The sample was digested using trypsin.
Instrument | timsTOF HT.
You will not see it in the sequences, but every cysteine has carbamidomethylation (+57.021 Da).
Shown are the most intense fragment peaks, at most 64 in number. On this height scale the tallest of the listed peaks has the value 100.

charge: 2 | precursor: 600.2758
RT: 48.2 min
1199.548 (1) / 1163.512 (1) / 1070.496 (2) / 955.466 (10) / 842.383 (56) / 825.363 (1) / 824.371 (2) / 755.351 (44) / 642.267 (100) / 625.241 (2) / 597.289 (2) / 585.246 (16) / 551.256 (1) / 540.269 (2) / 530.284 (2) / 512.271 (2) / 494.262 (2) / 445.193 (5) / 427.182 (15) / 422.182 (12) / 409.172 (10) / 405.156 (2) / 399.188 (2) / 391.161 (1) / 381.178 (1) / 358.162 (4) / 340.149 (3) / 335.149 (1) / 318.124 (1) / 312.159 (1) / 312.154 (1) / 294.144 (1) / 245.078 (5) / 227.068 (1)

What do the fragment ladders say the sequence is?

Precursor record: m/z 600.2758 | charge 2+ | neutral mass 1198.537 Da.

y ions, from the C-terminus, starting at water plus a proton (19.018):
y2 335.149: +316.131 = possibly C(+57.02) + R (order not shown)
y3 422.182: +87.033 = S
y4 585.246: +163.064 = Y
y5 642.267: +57.021 = G
y6 755.351: +113.084 = L/I
y7 842.383: +87.032 = S
y8 955.466: +113.083 = L/I
y9 1070.496: +115.030 = D
Final y -> MH+: 129.05 = E

Here is the b series, read from the N-terminus and starting from a proton (1.007):
b2 245.078: +244.071 = possibly D + E, or M(+15.99) + P (order not shown)
b3 358.162: +113.084 = L/I
b4 445.193: +87.031 = S

Partial sequence: EDLSLGYS{316.131}. Leu and Ile weigh the same, so both are written L.

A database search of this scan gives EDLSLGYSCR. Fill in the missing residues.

- C(cam)R: calculated 316.132, observed 316.131
The peptide's calculated mass is 1198.529 Da.

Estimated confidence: confident
Ion assignments: {"335.15": "y2", "422.18": "y3", "585.25": "y4", "642.27": "y5", "755.35": "y6", "842.38": "y7", "955.47": "y8", "1070.50": "y9", "245.08": "b2", "358.16": "b3", "445.19": "b4", "318.12": "y2-NH3", "405.16": "y3-NH3", "625.24": "y5-NH3", "824.37": "y7-H2O", "825.36": "y7-NH3", "227.07": "b2-H2O", "340.15": "b3-H2O", "427.18": "b4-H2O", "540.27": "b5-H2O", "597.29": "b6-H2O"}